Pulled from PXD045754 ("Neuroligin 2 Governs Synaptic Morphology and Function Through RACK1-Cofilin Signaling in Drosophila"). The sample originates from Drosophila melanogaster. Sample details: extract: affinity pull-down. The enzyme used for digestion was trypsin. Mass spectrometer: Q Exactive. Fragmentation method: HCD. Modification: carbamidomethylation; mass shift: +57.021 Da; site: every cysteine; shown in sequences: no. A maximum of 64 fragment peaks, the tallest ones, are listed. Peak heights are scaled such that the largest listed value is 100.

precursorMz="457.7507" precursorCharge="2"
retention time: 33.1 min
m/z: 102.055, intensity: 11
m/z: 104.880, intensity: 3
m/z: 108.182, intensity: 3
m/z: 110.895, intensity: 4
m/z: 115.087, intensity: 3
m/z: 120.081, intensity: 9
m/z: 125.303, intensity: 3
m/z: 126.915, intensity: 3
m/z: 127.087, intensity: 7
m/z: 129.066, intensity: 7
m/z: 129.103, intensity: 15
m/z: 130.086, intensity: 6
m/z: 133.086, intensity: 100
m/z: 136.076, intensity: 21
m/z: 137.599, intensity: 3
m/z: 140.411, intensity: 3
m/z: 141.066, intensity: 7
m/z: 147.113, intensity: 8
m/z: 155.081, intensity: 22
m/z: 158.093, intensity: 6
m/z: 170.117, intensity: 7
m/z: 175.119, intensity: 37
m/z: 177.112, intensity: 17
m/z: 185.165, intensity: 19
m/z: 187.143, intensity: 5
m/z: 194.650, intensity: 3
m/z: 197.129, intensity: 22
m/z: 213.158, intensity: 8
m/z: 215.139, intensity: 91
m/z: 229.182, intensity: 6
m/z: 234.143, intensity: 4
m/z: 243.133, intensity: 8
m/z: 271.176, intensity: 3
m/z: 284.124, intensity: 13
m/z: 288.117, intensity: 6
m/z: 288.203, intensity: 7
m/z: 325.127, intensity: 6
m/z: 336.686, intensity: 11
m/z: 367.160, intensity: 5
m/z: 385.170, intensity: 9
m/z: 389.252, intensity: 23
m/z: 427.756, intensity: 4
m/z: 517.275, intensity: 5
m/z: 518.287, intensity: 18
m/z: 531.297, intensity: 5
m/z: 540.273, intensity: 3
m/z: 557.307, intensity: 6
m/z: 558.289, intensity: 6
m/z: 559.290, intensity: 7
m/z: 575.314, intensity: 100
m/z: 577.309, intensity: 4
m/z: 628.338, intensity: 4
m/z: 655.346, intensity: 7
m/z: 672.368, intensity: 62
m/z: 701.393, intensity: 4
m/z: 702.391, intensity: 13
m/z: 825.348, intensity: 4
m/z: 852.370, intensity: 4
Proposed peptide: ELPGETLR
Estimated confidence: 99%
PTMs: none; Theoretical neutral mass: 913.4869 Da; Precursor error: -0.1 ppm
Annotated peaks: 575.314 = y5, 215.139 = a2, 672.368 = y6, 175.119 = y1, 389.252 = y3, 155.081 = int. PG, 284.124 = int. PGE, 336.686 = y6++, 102.055 = a1, 385.170 = int. PGET, 243.133 = b2, 288.203 = y2, 655.346 = y6-NH3, 127.087 = int. PG-CO, 158.093 = y1-NH3, 557.307 = y5-H2O, 558.289 = y5-NH3, 288.117 = int. GET, 271.176 = y2-NH3